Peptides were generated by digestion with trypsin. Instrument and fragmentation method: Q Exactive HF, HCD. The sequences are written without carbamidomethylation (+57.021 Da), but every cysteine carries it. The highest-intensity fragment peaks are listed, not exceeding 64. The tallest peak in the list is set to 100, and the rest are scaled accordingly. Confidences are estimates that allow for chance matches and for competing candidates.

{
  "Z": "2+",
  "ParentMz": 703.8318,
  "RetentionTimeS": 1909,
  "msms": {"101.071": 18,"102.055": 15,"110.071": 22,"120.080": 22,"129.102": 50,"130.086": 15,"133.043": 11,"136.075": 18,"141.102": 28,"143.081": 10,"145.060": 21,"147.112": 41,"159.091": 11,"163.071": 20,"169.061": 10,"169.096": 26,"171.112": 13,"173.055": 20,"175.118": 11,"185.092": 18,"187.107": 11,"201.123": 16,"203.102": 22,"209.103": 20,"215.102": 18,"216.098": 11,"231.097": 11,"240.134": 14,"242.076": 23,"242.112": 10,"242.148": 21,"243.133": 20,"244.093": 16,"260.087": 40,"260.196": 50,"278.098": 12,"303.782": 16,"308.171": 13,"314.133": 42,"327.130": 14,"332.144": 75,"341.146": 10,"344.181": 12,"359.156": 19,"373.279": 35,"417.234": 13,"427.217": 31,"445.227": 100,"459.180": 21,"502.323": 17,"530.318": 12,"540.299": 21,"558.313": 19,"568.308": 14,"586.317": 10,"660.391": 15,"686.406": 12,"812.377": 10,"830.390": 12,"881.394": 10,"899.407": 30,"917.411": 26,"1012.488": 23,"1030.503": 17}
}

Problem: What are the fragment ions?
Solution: imm. Q 101.071, a1 102.055, y2-H2O 145.060, y2 163.071, y3-H2O 260.087, y3 278.098, b3-H2O 327.130, y4-H2O 359.156, b5-H2O 568.308, b5 586.317, b7-H2O 812.377, b7 830.390, b8-H2O 899.407, b8 917.411, b9-H2O 1012.488, b9 1030.503

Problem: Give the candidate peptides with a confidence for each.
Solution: ESQKLEDSIVDGS
ID confidence: secure, 99%

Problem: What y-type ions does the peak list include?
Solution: y2 and y3.

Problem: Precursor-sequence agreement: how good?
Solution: Since the calculated m/z is 703.8359, the error works out to -5.8 ppm.

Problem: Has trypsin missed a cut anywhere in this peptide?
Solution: 1 (after K4).